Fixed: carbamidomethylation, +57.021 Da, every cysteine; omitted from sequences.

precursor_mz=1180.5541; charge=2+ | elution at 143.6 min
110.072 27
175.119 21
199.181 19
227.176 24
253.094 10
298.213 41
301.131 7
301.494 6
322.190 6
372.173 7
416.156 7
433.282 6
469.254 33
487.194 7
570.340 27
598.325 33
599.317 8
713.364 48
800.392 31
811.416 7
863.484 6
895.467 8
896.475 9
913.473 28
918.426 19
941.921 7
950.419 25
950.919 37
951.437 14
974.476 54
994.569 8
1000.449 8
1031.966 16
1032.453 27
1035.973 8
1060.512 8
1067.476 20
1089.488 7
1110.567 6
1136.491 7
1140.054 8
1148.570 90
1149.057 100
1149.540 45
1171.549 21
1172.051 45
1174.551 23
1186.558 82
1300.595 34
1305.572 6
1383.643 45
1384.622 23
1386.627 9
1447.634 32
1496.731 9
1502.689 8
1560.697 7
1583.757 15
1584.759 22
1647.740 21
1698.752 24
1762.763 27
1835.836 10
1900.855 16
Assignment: IIAYHDSIM[Oxidation]NPDYNVEFFR, 0.99
Formula: C108H154N26O32S
Calculated monoisotopic mass: 2359.0943 Da
Precursor error: -0.3 ppm
Matched intensity: 66%
Precursor neutral mass: 2359.094 Da
Termini: one end was not made by the enzyme
Annotated peaks: 110.07 is immonium H, 175.12 is y1, 199.18 is a2, 227.18 is b2, 253.09 is internal HD, 298.21 is b3, 301.13 is internal YH, 322.19 is y2, 416.16 is internal YHD, 469.25 is y3, 487.19 is internal AYHD, 570.34 is a5, 598.33 is b5, 713.36 is b6, 800.39 is b7, 811.42 is y6, 895.47 is b8-H2O, 896.48 is b8-H2O 13C, 913.47 is b8, 918.43 is y15-CH4SO++, 941.92 is y15-NH3++, 950.42 is y15++, 950.92 is y15++ 13C, 974.48 is y7, 1031.97 is y16++, 1060.51 is b9, 1067.48 is y17++, 1089.49 is y8, 1171.55 is prec-H2O++, 1172.05 is prec-NH3++, 1174.55 is b10, 1186.56 is y9, 1300.60 is y10, 1386.63 is b12, 1447.63 is y11, 1560.70 is y12, 1583.76 is y13-CH4SO, 1584.76 is y13-CH4SO 13C, 1647.74 is y13, 1762.76 is y14, 1835.84 is y15-CH4SO

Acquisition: Recorded for this sample: organism: Gallus gallus; fraction: high-pH fraction 7. Digest: trypsin. The instrument was Q Exactive, and the fragmentation method was HCD.